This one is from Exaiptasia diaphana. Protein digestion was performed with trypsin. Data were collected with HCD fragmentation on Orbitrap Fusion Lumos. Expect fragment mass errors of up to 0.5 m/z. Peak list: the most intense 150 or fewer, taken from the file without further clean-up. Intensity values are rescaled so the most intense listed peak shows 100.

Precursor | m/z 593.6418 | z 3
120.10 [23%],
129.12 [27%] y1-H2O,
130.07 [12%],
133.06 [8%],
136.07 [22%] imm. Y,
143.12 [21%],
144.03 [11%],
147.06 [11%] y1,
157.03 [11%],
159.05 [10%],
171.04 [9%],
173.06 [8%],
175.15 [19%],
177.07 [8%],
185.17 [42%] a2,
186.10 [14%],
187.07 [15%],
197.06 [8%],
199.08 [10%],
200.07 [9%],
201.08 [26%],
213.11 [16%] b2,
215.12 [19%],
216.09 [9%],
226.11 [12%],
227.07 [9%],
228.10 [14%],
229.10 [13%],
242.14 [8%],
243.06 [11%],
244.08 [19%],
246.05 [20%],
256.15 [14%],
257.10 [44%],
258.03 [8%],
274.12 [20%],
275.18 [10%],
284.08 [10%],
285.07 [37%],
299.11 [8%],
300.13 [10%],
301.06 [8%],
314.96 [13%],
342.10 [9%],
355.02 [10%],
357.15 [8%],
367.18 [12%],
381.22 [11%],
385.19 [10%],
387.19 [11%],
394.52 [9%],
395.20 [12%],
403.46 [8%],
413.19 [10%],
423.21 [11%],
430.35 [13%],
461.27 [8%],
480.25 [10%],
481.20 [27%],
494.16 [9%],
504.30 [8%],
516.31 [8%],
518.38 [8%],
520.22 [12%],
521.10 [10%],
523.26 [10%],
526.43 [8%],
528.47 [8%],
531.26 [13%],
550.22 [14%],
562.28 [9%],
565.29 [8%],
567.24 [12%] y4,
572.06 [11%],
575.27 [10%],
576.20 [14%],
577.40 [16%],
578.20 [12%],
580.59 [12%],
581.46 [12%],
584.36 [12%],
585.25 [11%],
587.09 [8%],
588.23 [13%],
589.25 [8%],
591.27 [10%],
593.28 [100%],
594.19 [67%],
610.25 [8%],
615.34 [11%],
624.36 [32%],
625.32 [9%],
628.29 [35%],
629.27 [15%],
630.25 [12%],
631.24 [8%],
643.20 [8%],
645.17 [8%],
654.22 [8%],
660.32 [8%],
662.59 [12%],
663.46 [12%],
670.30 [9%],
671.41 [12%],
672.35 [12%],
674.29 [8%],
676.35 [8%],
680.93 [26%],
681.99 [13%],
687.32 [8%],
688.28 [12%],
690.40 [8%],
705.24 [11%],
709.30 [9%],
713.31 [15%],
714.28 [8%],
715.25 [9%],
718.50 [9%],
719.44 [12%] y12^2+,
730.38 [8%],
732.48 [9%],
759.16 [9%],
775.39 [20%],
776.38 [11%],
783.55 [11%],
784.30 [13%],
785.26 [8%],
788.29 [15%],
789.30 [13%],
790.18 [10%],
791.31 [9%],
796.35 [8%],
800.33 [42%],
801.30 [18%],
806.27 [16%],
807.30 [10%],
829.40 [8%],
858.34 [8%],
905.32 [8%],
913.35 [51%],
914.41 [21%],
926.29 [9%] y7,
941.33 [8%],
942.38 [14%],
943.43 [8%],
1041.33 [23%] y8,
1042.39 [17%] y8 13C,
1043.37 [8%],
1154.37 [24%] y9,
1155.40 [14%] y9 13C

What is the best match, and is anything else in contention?
VIEIGIIDDEDYEKK
How sure: 99%